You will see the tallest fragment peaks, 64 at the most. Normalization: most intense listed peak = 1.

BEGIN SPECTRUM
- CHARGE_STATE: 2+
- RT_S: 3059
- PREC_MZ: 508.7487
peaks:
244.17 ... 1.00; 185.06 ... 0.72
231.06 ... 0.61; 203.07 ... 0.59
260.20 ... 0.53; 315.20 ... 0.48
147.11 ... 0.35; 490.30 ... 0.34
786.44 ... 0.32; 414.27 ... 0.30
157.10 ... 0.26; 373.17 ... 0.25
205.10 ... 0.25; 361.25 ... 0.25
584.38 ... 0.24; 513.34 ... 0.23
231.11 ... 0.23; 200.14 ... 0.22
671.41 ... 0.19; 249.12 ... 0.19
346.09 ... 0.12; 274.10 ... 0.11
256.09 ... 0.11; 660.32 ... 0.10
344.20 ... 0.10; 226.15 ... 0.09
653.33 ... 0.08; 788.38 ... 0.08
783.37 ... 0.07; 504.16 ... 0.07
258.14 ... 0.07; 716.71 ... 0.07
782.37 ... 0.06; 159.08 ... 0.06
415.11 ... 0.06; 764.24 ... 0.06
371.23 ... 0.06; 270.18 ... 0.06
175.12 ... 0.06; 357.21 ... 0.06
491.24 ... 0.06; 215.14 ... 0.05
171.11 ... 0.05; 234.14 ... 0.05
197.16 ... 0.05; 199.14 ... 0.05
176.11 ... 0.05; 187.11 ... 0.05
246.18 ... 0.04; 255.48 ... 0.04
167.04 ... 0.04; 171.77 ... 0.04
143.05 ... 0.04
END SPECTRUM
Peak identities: y1 at 147.11; internal SA at 159.08; internal AV at 171.11; internal VV at 199.14; a2 at 203.07; y2-H2O at 226.15; b2 at 231.06; y2 at 244.17; internal DSA-H2O at 256.09; internal SAV at 258.14; internal AVV at 270.18; internal DSA at 274.10; y3 at 315.20; b3 at 346.09; internal SAVV at 357.21; internal DSAV at 373.17; y4 at 414.27; b4-H2O at 415.11; b5 at 504.16; y5 at 513.34; y6 at 584.38; y7 at 671.41; y8 at 786.44
First choice: DDDSAVVAPK (confident)
Modified residues: none
Monoisotopic mass: 1015.4822 Da
Intensity explained: 57%
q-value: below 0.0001
Protein match: UVB-resistance protein (B9G79_06835, A0A1Z3N779)
Protein positions: 409-418
Neutral mass: 1015.483 Da

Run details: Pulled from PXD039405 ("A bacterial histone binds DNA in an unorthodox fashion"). The sample: organism: Bdellovibrio bacteriovorus; material: cells; extract: whole cell extract; method: Q Exactive, HCD, 120 min gradient. Proteins were proteolysed with trypsin. Fragmentation mode: HCD.